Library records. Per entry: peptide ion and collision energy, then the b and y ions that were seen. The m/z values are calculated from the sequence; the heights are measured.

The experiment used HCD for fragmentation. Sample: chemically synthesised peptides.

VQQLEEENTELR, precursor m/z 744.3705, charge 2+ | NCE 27
175.119 11 y1+
228.134 100 b2+
288.203 15 y2+
356.193 66 b3+
417.246 9 y3+
445.714 1 y7++
469.277 18 b4+
510.236 1 y8++
518.293 11 y4+
566.778 2 y9++
598.320 7 b5+
630.807 18 y10++
632.336 25 y5+
694.836 10 y11++
727.362 16 b6+
761.379 33 y6+
856.405 2 b7+
890.421 62 y7+
970.448 1 b8+
1019.464 94 y8+
1071.495 1 b9+
1132.548 75 y9+
1200.538 1 b10+
1260.607 97 y10+

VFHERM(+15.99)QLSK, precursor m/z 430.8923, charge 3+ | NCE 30
147.113 37 y1+
234.145 17 y2+
247.144 19 b2+
454.237 28 y7++
472.724 18 b7++
522.766 100 y8++
596.301 94 y9++
907.467 13 y7+

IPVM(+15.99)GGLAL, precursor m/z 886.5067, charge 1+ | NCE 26
203.139 1 y2+
211.144 6 b2+
310.213 4 b3+
430.266 2 y5+
457.248 36 b4+
514.269 13 b5+
571.291 52 b6+
577.301 25 y6+
676.370 7 y7+
684.375 82 b7+
755.412 100 b8+
773.423 54 y8+

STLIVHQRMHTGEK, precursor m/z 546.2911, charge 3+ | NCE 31
147.113 8 y1+
189.087 26 b2+
276.155 1 y2+
302.171 12 b3+
333.177 6 y3+
415.255 5 b4+
429.716 1 y7++
434.225 9 y4+
493.745 8 y8++
562.275 45 y9++
571.283 2 y5+
602.324 1 b10++
611.809 85 y10++
652.848 2 b11++
668.351 99 y11++
681.359 2 b12++
724.893 100 y12++
745.880 5 b13++
775.417 7 y13++
858.425 3 y7+
986.484 3 y8+
1123.542 2 y9+
1222.611 1 y10+

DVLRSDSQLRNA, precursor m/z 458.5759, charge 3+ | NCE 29
204.098 1 y2+
215.103 16 b2+
237.145 1 y4++
242.648 1 b4++
360.199 7 y3+
387.193 1 b7++
473.283 16 y4+
484.288 1 b4+
523.771 7 y9++
580.313 100 y10++
585.815 1 b10++
601.342 4 y5+
629.847 2 y11++
642.836 4 b11++
686.347 5 b6+
688.374 4 y6+
773.379 3 b7+
890.433 1 y8+
901.437 2 b8+

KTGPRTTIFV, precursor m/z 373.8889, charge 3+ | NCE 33
118.086 100 y1+
230.150 4 b2+
265.155 30 y2+
270.666 1 b5++
287.171 3 b3+
321.190 3 b6++
371.714 39 b7++
384.224 7 b4+
428.256 25 b8++
445.758 1 y8++
479.286 10 y4+
501.790 2 b9++
540.325 2 b5+
742.421 25 b7+
855.505 23 b8+
890.509 2 y8+

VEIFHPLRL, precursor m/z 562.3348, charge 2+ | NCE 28
132.102 2 y1+
229.118 57 b2+
288.203 4 y2+
318.203 22 y5++
342.202 27 b3+
391.737 23 y6++
401.287 2 y3+
448.279 43 y7++
489.271 5 b4+
496.787 9 b8++
498.340 100 y4+
512.801 26 y8++
626.330 21 b5+
635.399 64 y5+
723.382 1 b6+
782.467 56 y6+
836.466 2 b7+
895.551 34 y7+
1024.594 6 y8+

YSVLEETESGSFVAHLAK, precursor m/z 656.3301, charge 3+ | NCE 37
147.113 36 y1+
218.150 30 y2+
251.103 75 b2+
331.234 43 y3+
350.171 20 b3+
436.753 4 y8++
468.293 67 y4+
508.780 3 y10++
539.330 80 y5+
592.298 4 b5+
638.398 58 y6+
785.467 33 y7+
872.499 27 y8+
929.520 65 y9+
1016.552 100 y10+
1145.595 39 y11+
1246.643 36 y12+
1375.685 13 y13+

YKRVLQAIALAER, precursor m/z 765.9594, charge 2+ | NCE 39
175.119 100 y1+
292.166 15 b2+
304.162 8 y2+
375.199 11 y3+
430.261 22 b7++
448.267 27 b3+
486.803 18 b8++
488.283 8 y4+
522.322 16 b9++
547.335 4 b4+
559.320 19 y5+
578.864 4 b10++
620.380 17 y11++
660.419 7 b5+
672.404 18 y6+
684.428 10 y12++
743.441 32 y7+
788.478 10 b6+
859.515 21 b7+
871.500 37 y8+
972.599 14 b8+
984.584 53 y9+
1043.636 26 b9+
1083.652 51 y10+
1156.720 10 b10+
1227.757 8 b11+
1356.800 16 b12+

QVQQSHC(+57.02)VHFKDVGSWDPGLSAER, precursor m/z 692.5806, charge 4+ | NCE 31
175.119 9 y1+
228.134 7 b2+
304.162 2 y2+
356.193 7 b3+
365.198 100 y7++
375.199 8 y3+
422.712 6 y8++
462.231 37 y4+
555.274 1 y15+++
575.315 19 y5+
626.288 2 b10++
632.336 46 y6+
641.969 1 b16+++
680.311 6 b17+++
687.327 3 y18+++
690.336 2 b11++
708.342 1 b6+
729.389 100 y7+
747.849 2 b12++
797.383 3 b13++
825.894 2 b14++
844.416 11 y8+
847.396 2 y22+++
869.410 4 b15++
962.450 3 b16++
967.441 2 b8+
1019.963 8 b17++
1030.486 2 y18++
1030.495 2 y9+
1174.549 1 y11+

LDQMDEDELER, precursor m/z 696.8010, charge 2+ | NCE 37
175.119 89 y1+
229.118 23 b2+
357.177 22 b3+
417.246 36 y3+
546.288 33 y4+
661.315 46 y5+
790.358 59 y6+
905.385 100 y7+
1036.425 69 y8+
1164.484 12 y9+
1279.511 17 y10+